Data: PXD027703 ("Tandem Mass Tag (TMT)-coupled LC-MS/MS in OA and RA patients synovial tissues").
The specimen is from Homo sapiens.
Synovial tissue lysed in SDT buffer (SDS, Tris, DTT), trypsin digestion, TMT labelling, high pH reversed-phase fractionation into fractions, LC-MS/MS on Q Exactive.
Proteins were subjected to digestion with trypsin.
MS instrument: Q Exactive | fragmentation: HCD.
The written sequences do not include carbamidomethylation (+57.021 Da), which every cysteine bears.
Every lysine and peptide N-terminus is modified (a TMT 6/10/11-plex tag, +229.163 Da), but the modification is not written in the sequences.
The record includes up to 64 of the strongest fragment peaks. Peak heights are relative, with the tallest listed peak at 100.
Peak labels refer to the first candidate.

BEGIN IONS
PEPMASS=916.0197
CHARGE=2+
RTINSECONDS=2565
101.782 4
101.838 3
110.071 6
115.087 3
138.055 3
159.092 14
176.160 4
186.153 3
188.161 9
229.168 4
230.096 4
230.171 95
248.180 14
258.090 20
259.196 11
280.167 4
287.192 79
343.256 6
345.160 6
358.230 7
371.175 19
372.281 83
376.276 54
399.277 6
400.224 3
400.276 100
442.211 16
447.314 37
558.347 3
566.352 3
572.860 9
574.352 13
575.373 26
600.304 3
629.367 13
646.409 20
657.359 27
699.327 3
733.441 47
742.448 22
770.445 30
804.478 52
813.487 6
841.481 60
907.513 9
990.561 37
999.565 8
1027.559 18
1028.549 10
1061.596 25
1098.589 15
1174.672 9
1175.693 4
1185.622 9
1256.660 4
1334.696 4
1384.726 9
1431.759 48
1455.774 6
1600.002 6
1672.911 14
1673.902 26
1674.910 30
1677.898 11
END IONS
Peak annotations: 376.28 -> y1 | 447.31 -> y2 | 575.37 -> y3 | 646.41 -> y4 | 733.44 -> y5 | 804.48 -> y6 | 990.56 -> y7 | 1061.60 -> y8 | 1174.67 -> y9 | 1431.76 -> y11 | 287.19 -> b1 | 400.28 -> b2 | 657.36 -> b4 | 770.45 -> b5 | 841.48 -> b6 | 1027.56 -> b7 | 1098.59 -> b8 | 1185.62 -> b9 | 1256.66 -> b10 | 1384.73 -> b11 | 1455.77 -> b12 | 558.35 -> y3-17 | 259.20 -> a1 | 372.28 -> a2 | 629.37 -> a4 | 742.45 -> a5 | 813.49 -> a6 | 999.57 -> a7 | 907.51 -> precursor-17^2 | 230.10 -> PC-28 internal | 258.09 -> PC internal | 345.16 -> CLA internal | 371.18 -> LPC internal | 442.21 -> PCLA internal | 699.33 -> PCLAWA internal | 159.09 -> Imm-W | 230.17 -> whole tag
Sequence: GLPCLAWASAQAK - 0.99
Formula: C77[13C]8H137N19[15N]2O21S | Monoisotopic mass: 1830.0228 Da | Mass error: +1.1 ppm | Share of listed intensity explained: 83% | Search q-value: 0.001 | Protein: Prothrombin (F2, P00734) | Protein positions: 231-243 | Neutral mass: 1830.025 Da | Cleavage: one end was not made by the enzyme | Order not fixed by the main ion series: P3-C4